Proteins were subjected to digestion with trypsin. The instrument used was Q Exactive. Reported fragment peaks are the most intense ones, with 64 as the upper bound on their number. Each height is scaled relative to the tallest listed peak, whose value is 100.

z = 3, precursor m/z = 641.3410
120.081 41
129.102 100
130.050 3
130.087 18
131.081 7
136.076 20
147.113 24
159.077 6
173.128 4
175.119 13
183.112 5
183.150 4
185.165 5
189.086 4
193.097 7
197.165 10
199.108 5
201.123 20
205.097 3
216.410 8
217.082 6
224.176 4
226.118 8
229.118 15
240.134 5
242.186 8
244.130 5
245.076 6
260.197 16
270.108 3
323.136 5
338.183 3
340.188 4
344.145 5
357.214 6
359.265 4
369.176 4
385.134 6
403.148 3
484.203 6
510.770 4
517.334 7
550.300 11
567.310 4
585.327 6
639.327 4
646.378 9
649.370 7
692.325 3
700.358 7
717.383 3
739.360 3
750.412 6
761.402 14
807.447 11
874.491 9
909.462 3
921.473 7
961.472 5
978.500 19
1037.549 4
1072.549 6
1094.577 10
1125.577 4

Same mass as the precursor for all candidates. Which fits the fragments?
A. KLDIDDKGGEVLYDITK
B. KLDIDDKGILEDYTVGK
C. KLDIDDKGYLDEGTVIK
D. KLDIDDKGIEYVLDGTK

It's C: KLDIDDKGYLDEGTVIK. Matched b and y ions: 8 for A, 8 for B, 13 for C and 7 for D.

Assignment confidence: almost certain
Peak annotations:
- 129.102: y1-H2O
- 130.087: y1-NH3
- 136.076: immonium Y
- 147.113: y1
- 224.176: b2-H2O
- 242.186: b2
- 260.197: y2
- 340.188: b3-NH3
- 344.145: int. DID
- 357.214: b3
- 359.265: y3
- 403.148: int. DEGT
- 510.770: y9-NH3++
- 517.334: y5
- 567.310: b5-H2O
- 585.327: b5
- 646.378: y6
- 700.358: b6
- 761.402: y7
- 874.491: y8
- 1037.549: y9
- 1094.577: y10